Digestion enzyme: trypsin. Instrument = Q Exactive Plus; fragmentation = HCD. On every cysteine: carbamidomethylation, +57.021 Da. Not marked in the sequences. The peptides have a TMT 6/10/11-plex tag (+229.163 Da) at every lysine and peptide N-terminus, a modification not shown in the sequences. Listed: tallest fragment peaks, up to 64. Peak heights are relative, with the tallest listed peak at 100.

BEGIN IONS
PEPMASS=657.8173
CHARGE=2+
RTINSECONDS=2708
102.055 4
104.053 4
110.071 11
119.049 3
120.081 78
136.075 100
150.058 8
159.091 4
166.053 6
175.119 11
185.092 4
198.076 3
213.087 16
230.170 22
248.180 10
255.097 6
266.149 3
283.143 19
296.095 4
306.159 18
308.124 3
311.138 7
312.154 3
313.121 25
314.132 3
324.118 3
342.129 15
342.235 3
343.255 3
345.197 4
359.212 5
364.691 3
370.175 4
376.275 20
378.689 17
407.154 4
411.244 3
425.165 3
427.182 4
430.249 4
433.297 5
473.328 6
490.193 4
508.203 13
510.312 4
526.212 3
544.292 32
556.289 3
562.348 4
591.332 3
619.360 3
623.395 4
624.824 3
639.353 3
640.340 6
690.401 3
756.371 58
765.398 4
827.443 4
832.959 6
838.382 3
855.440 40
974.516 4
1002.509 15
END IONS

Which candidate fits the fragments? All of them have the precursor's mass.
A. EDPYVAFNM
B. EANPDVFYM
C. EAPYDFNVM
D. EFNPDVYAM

EANPDVFYM, candidate B.

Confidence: high
Fragment ions: imm(E) = 102.06; imm(M) = 104.05; imm(F) = 120.08; imm(Y) = 136.08; y1 = 150.06; int. PD-CO = 185.09; int. PD = 213.09; tag ion = 230.17; int. FY-CO = 283.14; int. FY = 311.14; int. PDV = 312.15; y2 = 313.12; b1 = 359.21; b2 = 430.25; b3 = 544.29; b5 = 756.37; a6 = 827.44; b6 = 855.44; a7 = 974.52; b7 = 1002.51